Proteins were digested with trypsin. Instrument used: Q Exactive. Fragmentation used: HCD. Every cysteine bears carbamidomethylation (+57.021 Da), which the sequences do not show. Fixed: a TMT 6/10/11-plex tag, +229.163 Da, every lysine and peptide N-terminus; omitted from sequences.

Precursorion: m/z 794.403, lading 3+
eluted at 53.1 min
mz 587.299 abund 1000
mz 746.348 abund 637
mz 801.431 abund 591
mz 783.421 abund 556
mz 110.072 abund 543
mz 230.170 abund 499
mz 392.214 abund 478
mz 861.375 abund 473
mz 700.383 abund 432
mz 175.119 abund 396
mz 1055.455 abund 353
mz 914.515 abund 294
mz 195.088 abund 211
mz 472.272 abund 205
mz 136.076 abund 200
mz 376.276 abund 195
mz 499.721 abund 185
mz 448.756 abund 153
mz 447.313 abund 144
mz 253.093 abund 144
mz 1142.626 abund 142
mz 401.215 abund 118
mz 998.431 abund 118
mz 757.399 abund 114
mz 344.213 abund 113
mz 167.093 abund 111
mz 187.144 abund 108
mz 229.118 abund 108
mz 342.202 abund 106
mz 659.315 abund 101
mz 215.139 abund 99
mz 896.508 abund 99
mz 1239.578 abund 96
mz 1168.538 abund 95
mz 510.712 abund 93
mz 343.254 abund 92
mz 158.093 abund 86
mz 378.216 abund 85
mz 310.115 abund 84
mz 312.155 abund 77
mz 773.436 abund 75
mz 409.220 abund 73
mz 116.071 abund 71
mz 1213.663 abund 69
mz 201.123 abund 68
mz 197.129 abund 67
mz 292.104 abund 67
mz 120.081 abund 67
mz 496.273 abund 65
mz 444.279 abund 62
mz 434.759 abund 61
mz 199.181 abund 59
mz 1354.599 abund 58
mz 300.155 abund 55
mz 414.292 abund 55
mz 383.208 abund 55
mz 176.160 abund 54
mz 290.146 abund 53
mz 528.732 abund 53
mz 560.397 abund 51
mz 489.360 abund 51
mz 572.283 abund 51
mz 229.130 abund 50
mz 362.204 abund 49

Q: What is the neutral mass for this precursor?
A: 2380.187 Da = 3 × (m/z − 1.00728).

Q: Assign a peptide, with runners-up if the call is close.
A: NGADLTLLDALGHDSSYYAR
Confidence: 0.99

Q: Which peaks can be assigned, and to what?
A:
- 175.119: y1
- 409.220: y3
- 572.283: y4
- 659.315: y5
- 746.348: y6
- 861.375: y7
- 998.431: y8
- 499.721: y8²⁺
- 1055.455: y9
- 1168.538: y10
- 1239.578: y11
- 1354.599: y12
- 344.213: b1
- 472.272: b3
- 587.299: b4
- 700.383: b5
- 801.431: b6
- 914.515: b7
- 1142.626: b9
- 1213.663: b10
- 158.093: y1-NH3
- 229.130: y2-NH3
- 783.421: b6-H2O
- 896.508: b7-H2O
- 444.279: a3
- 773.436: a6
- 167.093: int GH-CO
- 187.144: int LT-CO
- 195.088: int GH
- 197.129: int LT-H2O
- 201.123: int DL-CO
- 215.139: int LT
- 229.118: int DL
- 253.093: int HD
- 300.155: int ADL
- 310.115: int GHD
- 342.202: int LLD
- 110.072: imm H
- 136.076: imm Y
- 230.170: intact tag

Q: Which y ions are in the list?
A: y1, y3, y4, y5, y6, y7, y8, y9, y10, y11 and y12.

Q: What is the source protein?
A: Uveal autoantigen with coiled-coil domains and ankyrin repeats (Uaca, Q8CGB3), residues 224 to 243.

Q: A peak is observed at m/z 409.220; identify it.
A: m/z 409.220 is due to y3, that is, the last 3 residues (YAR), charge 1+.